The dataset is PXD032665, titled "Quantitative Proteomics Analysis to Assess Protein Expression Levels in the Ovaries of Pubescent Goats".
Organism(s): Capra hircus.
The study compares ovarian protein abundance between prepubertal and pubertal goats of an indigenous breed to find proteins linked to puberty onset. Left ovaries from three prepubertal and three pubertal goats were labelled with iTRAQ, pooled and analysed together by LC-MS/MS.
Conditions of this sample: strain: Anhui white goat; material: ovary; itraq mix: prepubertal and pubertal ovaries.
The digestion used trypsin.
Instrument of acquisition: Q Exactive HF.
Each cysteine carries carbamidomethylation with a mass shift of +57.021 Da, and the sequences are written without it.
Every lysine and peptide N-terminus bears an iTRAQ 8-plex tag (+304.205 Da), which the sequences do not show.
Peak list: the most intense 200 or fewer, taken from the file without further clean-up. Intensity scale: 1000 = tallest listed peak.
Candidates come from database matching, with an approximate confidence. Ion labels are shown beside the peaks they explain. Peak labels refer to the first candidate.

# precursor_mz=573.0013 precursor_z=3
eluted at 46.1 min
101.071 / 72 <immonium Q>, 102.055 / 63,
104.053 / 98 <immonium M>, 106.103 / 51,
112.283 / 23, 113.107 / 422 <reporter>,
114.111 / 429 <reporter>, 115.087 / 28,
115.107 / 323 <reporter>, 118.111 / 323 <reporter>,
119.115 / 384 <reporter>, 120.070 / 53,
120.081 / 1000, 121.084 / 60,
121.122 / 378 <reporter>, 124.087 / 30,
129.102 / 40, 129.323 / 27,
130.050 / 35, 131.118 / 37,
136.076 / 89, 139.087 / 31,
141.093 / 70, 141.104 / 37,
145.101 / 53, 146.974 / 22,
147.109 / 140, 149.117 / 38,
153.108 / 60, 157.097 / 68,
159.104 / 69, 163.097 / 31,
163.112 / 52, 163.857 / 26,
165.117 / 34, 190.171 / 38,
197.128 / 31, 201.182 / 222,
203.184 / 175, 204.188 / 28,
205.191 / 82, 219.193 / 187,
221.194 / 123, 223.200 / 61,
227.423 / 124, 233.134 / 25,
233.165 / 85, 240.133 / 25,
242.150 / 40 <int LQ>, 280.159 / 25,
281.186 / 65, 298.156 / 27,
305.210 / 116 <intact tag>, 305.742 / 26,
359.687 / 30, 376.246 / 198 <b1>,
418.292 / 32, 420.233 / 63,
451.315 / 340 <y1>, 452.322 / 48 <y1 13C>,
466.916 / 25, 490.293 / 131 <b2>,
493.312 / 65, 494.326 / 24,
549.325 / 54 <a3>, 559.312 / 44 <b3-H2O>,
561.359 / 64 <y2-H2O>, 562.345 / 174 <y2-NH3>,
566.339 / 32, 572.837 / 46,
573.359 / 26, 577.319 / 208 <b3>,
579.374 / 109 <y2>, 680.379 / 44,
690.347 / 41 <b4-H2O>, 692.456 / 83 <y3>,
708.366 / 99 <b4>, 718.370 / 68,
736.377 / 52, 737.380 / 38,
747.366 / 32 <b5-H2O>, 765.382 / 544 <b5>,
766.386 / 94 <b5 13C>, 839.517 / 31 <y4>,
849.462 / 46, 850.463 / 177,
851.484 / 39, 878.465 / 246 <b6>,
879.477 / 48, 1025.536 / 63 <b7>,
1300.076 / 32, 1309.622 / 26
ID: ANSMGLFLQK, 99%
Mods: only the fixed ones | Formula: C63[13C]14H129N19[15N]2O20S | Intensity explained: 53% | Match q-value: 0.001